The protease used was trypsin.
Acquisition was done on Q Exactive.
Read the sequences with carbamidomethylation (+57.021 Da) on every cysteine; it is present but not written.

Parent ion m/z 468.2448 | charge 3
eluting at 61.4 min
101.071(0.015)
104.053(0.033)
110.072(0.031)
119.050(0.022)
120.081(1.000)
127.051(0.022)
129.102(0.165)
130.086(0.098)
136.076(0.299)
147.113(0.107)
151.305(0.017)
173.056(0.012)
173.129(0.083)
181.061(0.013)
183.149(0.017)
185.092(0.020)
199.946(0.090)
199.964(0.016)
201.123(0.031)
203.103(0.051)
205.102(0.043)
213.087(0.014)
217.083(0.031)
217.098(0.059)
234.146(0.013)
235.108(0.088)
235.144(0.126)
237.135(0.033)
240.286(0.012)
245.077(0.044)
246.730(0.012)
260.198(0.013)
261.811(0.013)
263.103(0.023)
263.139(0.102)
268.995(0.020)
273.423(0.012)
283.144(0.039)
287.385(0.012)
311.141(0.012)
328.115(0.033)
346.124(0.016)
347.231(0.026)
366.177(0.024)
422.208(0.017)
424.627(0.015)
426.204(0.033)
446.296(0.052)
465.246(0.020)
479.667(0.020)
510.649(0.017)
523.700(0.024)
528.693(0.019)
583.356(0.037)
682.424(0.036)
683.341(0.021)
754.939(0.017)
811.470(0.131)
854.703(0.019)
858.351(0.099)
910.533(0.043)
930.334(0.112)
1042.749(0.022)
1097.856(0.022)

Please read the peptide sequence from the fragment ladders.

The precursor m/z of 468.2448 at charge 3+ translates to a neutral mass of 1401.713 Da.

y ions read from the C-terminal end; the starting point is water plus a proton (19.018):
y1 147.113: +128.095 = K
y2 260.198: +113.085 = L/I
y3 347.231: +87.033 = S
y4 446.296: +99.065 = V
y5 583.356: +137.060 = H
y6 682.424: +99.068 = V
y7 811.470: +129.046 = E
y8 910.533: +99.063 = V
Step from the last y ion to MH+: 492.19 = an unresolved gap

Sequence with mass gaps: [gap 492.19]VEVHVSLK. L is written for L/I.

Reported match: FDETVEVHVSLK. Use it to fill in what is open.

- FDET: calculated 492.186, observed 492.19
Peptide mass: 1401.714 Da (calculated).

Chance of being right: 99%
Peak identities: 120.081 = immonium F, 129.102 = y1-H2O, 811.470 = y7, 147.113 = y1, 130.086 = y1-NH3, 235.108 = a2, 173.129 = int(TV-CO), 446.296 = y4, 245.077 = int(DE), 910.533 = y8, 583.356 = y5, 682.424 = y6, 237.135 = int(VH), 328.115 = int(DET-H2O), 217.083 = int(DE-CO), 201.123 = int(TV), 110.072 = immonium H, 347.231 = y3, 366.177 = int(EVH), 263.103 = b2, 465.246 = int(VEVH), 346.124 = int(DET), 260.198 = y2